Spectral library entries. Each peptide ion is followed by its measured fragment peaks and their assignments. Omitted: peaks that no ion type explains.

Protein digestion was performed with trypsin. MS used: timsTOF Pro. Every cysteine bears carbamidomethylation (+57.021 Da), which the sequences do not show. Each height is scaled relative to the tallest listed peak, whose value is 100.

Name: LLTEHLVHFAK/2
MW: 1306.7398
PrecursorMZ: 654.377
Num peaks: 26
227.179 7 b2
365.222 31 y3
380.190 5 EHL internal
384.201 11 VHF internal
472.271 30 b8++
481.239 23 LTEH internal
485.259 5 y4-NH3
497.288 8 LVHF internal
502.275 37 y4
541.288 7 y9++
545.809 5 b9++
572.326 7 b10-H2O++
576.312 6 b5-H2O
588.827 9 y10-H2O++
594.322 24 b5
597.842 27 y10++
601.343 40 y5
645.873 13 parent-NH3++
707.413 24 b6
714.431 51 y6
851.487 28 y7
915.539 40 a8
943.532 35 b8
1081.579 35 y9
1082.582 35 y9 M+1
1307.745 100 parent
Match probability: 0.99